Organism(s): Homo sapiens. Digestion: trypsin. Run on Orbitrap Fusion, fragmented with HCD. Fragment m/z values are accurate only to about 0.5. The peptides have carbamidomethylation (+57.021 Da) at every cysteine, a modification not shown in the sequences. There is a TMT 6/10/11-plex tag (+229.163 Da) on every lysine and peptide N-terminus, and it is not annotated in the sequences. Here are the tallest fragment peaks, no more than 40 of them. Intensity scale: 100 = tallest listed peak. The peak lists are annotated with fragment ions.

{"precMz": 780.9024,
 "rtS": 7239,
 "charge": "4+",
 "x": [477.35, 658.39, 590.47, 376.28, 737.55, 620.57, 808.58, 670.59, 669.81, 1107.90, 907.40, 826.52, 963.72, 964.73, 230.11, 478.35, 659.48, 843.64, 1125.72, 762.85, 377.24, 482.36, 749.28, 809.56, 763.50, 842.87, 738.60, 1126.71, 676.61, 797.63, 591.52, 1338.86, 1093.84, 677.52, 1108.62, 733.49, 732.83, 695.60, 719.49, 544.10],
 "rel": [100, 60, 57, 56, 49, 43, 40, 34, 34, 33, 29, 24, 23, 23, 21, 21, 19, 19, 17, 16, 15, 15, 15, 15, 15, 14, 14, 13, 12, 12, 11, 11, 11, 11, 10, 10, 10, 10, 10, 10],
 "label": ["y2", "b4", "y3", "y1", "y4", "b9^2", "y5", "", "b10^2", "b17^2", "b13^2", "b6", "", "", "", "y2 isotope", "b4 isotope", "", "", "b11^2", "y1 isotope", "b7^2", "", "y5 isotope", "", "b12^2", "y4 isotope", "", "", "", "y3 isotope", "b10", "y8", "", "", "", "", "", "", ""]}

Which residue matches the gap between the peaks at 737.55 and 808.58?
The peaks are 71.03 apart, matching alanine (A) with residue mass 71.04.

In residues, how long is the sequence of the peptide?
Residues: 23.

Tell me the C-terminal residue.
K, lysine.

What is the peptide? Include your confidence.
ALEDPAHFEVWCQNTGEVAFLTK (0.99)

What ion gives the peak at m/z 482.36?
The peak at m/z 482.36 is b7^2: the first 7 residues (ALEDPAH), charge 2+.